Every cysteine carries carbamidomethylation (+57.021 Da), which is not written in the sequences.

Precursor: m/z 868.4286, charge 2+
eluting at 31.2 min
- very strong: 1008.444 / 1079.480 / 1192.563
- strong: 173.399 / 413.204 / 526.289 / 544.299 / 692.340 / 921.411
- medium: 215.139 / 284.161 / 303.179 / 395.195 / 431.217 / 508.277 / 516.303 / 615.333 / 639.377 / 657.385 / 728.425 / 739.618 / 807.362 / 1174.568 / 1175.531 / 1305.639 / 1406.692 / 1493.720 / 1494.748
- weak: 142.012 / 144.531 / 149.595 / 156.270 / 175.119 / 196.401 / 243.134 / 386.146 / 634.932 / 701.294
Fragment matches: 175.12 -> y1, 215.14 -> a2, 243.13 -> b2, 303.18 -> y2, 413.20 -> b4-H2O, 431.22 -> b4, 516.30 -> a5, 526.29 -> b5-H2O, 544.30 -> b5, 639.38 -> b6-H2O, 657.39 -> b6, 692.34 -> y5, 728.43 -> b7, 807.36 -> y6, 921.41 -> y7, 1008.44 -> y8, 1079.48 -> y9, 1174.57 -> y10-H2O, 1175.53 -> y10-NH3, 1192.56 -> y10, 1305.64 -> y11, 1406.69 -> y12, 1493.72 -> y13
Match: EISTIIASNDPYEQR [secure]
Calculated mass: 1734.8424 Da
Error: +0.1 ppm
Source protein: Cyclic di-GMP phosphodiesterase Gmr (gmr5, A0A0D8FU03)
Residues: 18-32
Species: Ferrimicrobium acidiphilum
Observed mass: 1734.843 Da
Order taken from the database: E1-I2, P11-E13

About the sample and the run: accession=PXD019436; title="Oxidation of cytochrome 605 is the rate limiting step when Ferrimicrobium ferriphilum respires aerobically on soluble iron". Taxon: Ferrimicrobium acidiphilum DSM 19497. The sample: run type: fraction series; strain: DSM 19497; material: cells; fraction: basic reverse phase fraction 06. Enzyme used for proteolysis: trypsin. Instrument: Orbitrap Fusion (fragmentation by HCD).